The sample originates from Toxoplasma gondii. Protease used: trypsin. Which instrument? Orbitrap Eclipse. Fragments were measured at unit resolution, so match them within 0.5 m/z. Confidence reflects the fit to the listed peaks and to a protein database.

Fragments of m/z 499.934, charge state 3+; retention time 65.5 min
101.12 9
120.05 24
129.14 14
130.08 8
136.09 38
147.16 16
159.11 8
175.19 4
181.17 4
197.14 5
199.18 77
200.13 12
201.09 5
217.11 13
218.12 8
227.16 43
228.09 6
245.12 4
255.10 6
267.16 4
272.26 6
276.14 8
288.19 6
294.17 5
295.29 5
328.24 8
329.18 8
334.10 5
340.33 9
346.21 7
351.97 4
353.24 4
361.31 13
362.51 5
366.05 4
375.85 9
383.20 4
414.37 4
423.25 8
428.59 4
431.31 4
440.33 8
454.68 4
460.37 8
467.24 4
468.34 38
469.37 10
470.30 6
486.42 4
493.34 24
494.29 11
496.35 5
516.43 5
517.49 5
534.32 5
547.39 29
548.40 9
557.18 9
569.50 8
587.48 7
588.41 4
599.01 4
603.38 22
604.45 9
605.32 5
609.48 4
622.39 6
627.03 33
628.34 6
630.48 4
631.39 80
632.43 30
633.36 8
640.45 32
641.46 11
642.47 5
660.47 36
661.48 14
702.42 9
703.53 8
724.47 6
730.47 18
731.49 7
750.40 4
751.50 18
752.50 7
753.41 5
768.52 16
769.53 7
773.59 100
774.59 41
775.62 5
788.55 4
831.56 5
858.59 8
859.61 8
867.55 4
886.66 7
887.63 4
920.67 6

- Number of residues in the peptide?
  A total of 12 residues.

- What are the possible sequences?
  - DRPVYVQFFQAK: 99%

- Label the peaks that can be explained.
  147.16 is y1, 346.21 is y3, 493.34 is y4, 640.45 is y5, 768.52 is y6, 867.55 is y7, 272.26 is b2, 468.34 is b4, 631.39 is b5, 730.47 is b6, 858.59 is b7, 129.14 is y1-H2O, 328.24 is y3-H2O, 622.39 is y5-H2O, 440.33 is a4, 603.38 is a5, 120.05 is immonium F, 136.09 is immonium Y, 469.37 is b4 isotope, 632.43 is b5 isotope, 641.46 is y5 isotope, 731.49 is b6 isotope, 769.53 is y6 isotope

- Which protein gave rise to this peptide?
  Uncharacterized protein (TGME49_235730, A0A125YQF4), residues 306 to 317.

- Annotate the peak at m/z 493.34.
  Identity of m/z 493.34: y4 - the last 4 residues (FQAK), charge 1+.

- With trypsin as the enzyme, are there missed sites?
  Zero.

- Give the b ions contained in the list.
  b2, b4, b5, b6 and b7.